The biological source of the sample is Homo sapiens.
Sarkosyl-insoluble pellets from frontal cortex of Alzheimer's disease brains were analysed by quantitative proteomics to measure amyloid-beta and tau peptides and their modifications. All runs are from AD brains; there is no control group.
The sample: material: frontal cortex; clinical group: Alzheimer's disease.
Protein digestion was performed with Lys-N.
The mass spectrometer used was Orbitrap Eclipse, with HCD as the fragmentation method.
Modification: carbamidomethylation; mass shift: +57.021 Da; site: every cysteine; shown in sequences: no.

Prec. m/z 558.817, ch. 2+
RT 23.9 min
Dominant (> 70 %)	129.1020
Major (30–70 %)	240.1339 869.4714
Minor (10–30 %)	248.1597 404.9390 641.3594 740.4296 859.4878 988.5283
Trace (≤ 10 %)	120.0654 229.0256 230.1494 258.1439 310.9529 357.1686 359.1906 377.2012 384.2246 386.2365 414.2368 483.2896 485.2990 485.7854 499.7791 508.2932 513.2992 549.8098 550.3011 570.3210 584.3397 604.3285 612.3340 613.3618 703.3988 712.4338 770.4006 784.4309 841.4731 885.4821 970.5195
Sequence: KEGVVGAVEKT
Confidence: 0.99
Lower-ranked matches: -
Mods: none
Elemental formula: C48H85N13O17
Theoretical neutral mass: 1115.6186 Da
Share of listed intensity explained: 61%
Backbone bonds with an ion: 9 of 10
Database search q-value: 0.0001
Protein: Gamma-synuclein (SNCG, O76070)
Taxon: Homo sapiens
Measured neutral mass: 1115.619 Da
Peak identities:
- 120.0654: y1
- 230.1494: a2
- 240.1339: b2-18
- 248.1597: y2
- 258.1439: b2
- 359.1906: y3-18
- 377.2012: y3
- 386.2365: a4
- 414.2368: b4
- 513.2992: b5
- 549.8098: parent-18(2+)
- 550.3011: parent-17(2+)
- 570.3210: b6
- 604.3285: y6
- 613.3618: a7
- 641.3594: b7
- 703.3988: y7
- 712.4338: a8
- 740.4296: b8
- 841.4731: y9-18
- 859.4878: y9
- 869.4714: b9
- 970.5195: y10-18
- 988.5283: y10